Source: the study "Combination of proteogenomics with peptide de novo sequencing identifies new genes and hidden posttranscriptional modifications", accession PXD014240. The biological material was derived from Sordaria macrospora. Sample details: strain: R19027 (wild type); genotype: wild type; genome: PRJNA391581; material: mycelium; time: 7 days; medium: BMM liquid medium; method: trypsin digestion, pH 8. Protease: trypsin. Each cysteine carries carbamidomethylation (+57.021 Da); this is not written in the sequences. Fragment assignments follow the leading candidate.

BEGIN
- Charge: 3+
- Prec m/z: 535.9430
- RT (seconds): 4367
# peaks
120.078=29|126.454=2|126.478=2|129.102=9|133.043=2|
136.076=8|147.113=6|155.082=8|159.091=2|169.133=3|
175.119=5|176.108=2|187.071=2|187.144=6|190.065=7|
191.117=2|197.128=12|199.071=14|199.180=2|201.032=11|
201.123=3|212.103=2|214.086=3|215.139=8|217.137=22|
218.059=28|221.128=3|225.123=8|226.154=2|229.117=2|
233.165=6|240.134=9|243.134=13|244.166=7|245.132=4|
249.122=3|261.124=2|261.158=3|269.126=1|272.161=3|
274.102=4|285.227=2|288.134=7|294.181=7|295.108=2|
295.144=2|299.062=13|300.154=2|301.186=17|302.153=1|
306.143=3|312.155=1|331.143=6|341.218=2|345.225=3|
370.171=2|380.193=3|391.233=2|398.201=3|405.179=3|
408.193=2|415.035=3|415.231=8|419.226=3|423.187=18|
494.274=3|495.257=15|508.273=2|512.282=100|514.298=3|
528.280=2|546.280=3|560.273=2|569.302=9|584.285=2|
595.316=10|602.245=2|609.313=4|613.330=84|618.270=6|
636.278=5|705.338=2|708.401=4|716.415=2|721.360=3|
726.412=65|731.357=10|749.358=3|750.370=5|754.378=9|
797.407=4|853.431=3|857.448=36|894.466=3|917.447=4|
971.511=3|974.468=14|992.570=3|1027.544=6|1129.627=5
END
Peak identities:
ion	m/z
y1	147.11
y2	244.17
y3	301.19
y4	415.23
y5	512.28
y6	613.33
y7	726.41
y8	857.45
y10	1027.54
b2	218.06
b3	331.14
b6	636.28
b7	749.36
y1-H2O	129.10
y2-H2O	226.15
y4-NH3	398.20
y5-NH3	495.26
y6-H2O	595.32
y7-H2O	708.40
b6-H2O	618.27
b7-H2O	731.36
a2	190.07
internal GP	155.08
internal IT-CO	187.14
internal IT-H2O	197.13
internal PN	212.10
internal IT	215.14
internal LM-CO	217.14
internal FT-CO	221.13
internal LF-CO	233.17
internal LM	245.13
internal FT	249.12
internal LF	261.16
internal TGL	272.16
internal FTG-H2O	288.13
internal GLM	302.15
internal FTG	306.14
internal TPNG	370.17
internal LFTG	419.23
Imm-F	120.08
Imm-C(cam)	133.04
Rank 1: GCLFTGLMITPNGPK - 99%
Calculated monoisotopic mass: 1604.8055 Da | Mass error: +1.1 ppm | Share of listed intensity explained: 69% | Cleavages seen: 12 of 14 | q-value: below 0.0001 | From protein: Phosphoribosylglycinamide synthetase C-domain domain-containing protein (SMACR_02248, A0A8S8ZEJ9) | Precursor neutral mass: 1604.807 Da